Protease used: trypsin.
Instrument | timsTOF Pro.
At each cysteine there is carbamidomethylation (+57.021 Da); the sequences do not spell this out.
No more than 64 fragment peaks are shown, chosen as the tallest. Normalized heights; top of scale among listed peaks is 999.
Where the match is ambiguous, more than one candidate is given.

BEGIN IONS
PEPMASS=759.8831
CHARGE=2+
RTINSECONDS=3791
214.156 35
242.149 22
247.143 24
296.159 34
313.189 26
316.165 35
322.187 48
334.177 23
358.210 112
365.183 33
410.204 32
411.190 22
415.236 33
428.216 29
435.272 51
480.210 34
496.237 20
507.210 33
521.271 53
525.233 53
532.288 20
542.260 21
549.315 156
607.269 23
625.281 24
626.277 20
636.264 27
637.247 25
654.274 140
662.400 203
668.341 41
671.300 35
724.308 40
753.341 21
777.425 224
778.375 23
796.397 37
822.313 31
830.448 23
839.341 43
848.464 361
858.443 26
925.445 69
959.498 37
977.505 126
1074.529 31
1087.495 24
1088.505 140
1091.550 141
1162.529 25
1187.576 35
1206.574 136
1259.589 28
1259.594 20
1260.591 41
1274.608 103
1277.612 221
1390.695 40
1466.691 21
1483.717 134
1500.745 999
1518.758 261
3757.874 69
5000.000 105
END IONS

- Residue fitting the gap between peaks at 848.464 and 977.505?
  It works out to 129.041, which fits glutamate (E) (residue mass 129.043).

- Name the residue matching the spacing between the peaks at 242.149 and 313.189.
  With a residue mass of 71.037, alanine (A) matches the gap of 71.040.

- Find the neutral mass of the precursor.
  1517.752 Da, the result of (m/z minus 1.00728) times 2.

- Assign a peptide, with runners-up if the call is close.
  #1 QLADNEADLNLFR (firm)

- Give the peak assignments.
  m/z 322.19: y2
m/z 435.27: y3
m/z 549.32: y4
m/z 662.40: y5
m/z 777.43: y6
m/z 848.46: y7
m/z 977.51: y8
m/z 1091.55: y9
m/z 1206.57: y10
m/z 1277.61: y11
m/z 1390.70: y12
m/z 242.15: b2
m/z 313.19: b3
m/z 428.22: b4
m/z 542.26: b5
m/z 671.30: b6
m/z 532.29: y4-NH3
m/z 830.45: y7-H2O
m/z 959.50: y8-H2O
m/z 1074.53: y9-NH3
m/z 1259.59: y11-H2O
m/z 1260.59: y11-NH3
m/z 296.16: b3-NH3
m/z 410.20: b4-H2O
m/z 411.19: b4-NH3
m/z 525.23: b5-NH3
m/z 654.27: b6-NH3
m/z 214.16: a2
m/z 1518.76: precursor

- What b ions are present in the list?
  b2, b3, b4, b5 and b6.

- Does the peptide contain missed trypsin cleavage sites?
  No missed cleavages.

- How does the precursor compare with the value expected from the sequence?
  The mass error is +2.8 ppm, as the calculated m/z is 759.8810.